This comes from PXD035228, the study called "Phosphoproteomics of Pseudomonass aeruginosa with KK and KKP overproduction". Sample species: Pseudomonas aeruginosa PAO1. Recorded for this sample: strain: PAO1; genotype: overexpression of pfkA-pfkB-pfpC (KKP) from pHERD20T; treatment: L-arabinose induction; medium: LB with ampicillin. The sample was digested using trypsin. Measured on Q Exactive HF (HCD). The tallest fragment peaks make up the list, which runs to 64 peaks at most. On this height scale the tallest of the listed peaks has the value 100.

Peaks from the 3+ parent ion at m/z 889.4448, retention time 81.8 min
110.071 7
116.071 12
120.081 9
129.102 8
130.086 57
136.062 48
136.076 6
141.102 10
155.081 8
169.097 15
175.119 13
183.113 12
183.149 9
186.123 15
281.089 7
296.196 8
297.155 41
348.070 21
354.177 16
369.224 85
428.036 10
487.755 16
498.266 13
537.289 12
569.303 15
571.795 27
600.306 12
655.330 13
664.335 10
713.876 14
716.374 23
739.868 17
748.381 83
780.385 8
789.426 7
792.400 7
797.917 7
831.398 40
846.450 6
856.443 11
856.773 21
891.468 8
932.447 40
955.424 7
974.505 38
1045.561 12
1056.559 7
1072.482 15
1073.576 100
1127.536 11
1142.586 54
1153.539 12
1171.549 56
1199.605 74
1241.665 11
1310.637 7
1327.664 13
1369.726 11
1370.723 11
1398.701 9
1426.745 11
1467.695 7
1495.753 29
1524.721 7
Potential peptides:
1. T[+79.9663]VLLDHQGQVPAQGPLTDFAEPPR | 99%
PTMs: phosphorylation on T1
Calculated mass: 2665.2901 Da
Mass error: +8.4 ppm
Matched intensity: 81%
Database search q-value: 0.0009
Neutral mass: 2665.313 Da
Peak labels:
m/z 110.071: imm H
m/z 120.081: imm F
m/z 141.102: internal PA-28
m/z 155.081: internal GP
m/z 169.097: internal PA
m/z 175.119: y1
m/z 183.113: b2-98
m/z 281.089: b2
m/z 296.196: b3-98
m/z 297.155: internal PAQ
m/z 354.177: internal PAQG
m/z 369.224: y3
m/z 487.755: b9-98(2+)
m/z 498.266: y4
m/z 537.289: b10-98(2+)
m/z 569.303: y5
m/z 571.795: y10(2+)
m/z 600.306: y11(2+)
m/z 655.330: y12-18(2+)
m/z 664.335: y12(2+)
m/z 713.876: b14-98(2+)
m/z 716.374: y6
m/z 739.868: y14-17(2+)
m/z 748.381: y14(2+)
m/z 789.426: b7-98
m/z 797.917: y15(2+)
m/z 831.398: y7
m/z 846.450: b8-98
m/z 856.773: p-98(3+)
m/z 932.447: y8
m/z 974.505: b9-98
m/z 1072.482: b9
m/z 1073.576: b10-98
m/z 1142.586: y10
m/z 1153.539: b10-18
m/z 1171.549: b10
m/z 1199.605: y11
m/z 1241.665: b12-98
m/z 1310.637: y12-17
m/z 1327.664: y12
m/z 1369.726: b13-98
m/z 1370.723: b13-98 iso1
m/z 1398.701: y13
m/z 1426.745: b14-98
m/z 1467.695: b13
m/z 1495.753: y14
m/z 1524.721: b14